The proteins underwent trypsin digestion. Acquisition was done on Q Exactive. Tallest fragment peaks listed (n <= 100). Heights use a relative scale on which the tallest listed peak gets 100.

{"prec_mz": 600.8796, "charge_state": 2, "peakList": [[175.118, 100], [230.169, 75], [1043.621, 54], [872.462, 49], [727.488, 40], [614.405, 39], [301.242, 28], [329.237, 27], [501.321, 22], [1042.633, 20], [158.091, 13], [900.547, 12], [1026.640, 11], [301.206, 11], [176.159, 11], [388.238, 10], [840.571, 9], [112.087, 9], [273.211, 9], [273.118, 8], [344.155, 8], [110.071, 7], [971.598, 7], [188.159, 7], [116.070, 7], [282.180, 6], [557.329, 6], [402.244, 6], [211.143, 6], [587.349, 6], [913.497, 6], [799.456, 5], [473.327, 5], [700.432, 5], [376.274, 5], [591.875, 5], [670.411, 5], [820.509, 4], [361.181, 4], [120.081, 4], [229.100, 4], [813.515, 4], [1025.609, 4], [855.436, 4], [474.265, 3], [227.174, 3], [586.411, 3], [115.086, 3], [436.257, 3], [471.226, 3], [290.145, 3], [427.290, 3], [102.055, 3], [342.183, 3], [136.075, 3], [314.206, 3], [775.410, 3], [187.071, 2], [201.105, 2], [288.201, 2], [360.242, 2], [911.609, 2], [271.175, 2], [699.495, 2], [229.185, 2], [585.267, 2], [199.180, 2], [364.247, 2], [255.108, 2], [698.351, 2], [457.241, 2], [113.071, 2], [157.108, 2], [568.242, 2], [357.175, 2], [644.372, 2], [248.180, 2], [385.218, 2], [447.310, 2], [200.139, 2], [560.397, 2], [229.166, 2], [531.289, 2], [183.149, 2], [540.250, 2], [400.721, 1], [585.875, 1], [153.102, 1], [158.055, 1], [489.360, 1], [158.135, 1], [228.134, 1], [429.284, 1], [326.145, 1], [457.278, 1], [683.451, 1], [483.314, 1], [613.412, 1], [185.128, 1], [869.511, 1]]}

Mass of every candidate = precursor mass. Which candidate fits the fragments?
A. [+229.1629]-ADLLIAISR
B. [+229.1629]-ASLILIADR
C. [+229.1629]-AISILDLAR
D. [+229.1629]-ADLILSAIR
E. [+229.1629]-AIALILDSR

Option B, [+229.1629]-ASLILIADR.

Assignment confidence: 99%
Assigned peaks: Imm-R-NH3 at 112.09 | y1-H2O at 157.11 | y1-NH3 at 158.09 | y1 at 175.12 | int IA at 185.13 | int AD at 187.07 | int LI-CO at 199.18 | int LI at 227.17 | cleaved tag at 230.17 | y2-NH3 at 273.12 | a1 at 273.21 | y2 at 290.15 | b1 at 301.21 | int SLI at 314.21 | y3-NH3 at 344.16 | a2 at 360.24 | y3 at 361.18 | b2 at 388.24 | int SLIL at 427.29 | y4-NH3 at 457.24 | a3 at 473.33 | y4 at 474.27 | b3-H2O at 483.31 | b3 at 501.32 | a4 at 586.41 | y5 at 587.35 | precursor-H2O++ at 591.88 | b4 at 614.41 | a5 at 699.50 | y6 at 700.43 | b5 at 727.49 | y7 at 813.52 | b6 at 840.57 | y8 at 900.55 | b7 at 911.61 | b8 at 1026.64